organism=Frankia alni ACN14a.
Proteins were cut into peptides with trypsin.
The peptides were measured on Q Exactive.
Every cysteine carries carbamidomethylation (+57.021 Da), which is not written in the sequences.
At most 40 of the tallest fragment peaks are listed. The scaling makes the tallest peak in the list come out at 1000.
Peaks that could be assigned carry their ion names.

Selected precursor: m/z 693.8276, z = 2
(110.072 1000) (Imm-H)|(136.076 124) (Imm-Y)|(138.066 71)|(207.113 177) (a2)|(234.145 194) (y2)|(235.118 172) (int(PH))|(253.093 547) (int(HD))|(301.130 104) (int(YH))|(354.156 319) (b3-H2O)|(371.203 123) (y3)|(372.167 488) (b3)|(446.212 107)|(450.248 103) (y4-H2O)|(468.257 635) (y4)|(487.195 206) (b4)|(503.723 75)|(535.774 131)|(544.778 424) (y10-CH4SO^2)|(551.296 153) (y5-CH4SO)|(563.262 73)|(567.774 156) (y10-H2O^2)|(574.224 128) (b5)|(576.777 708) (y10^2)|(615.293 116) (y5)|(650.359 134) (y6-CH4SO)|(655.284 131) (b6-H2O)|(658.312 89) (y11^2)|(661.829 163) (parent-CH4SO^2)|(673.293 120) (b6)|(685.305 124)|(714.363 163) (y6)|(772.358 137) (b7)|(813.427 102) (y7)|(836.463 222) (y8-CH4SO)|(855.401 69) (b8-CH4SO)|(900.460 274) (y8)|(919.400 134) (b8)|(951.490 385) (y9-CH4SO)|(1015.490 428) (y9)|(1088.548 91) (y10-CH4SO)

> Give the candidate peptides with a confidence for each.
AYHDSVVM(ox)PHSK
Certainty: 99%

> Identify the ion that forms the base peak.
At m/z 110.072: Imm-H, corresponding to the immonium ion of histidine.

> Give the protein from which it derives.
Small ribosomal subunit protein uS8 (rpsH, Q0RRQ7), residues 20 to 31.

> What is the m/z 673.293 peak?
The annotation at m/z 673.293 is b6, which stands for the first 6 residues (AYHDSV), charge 1+.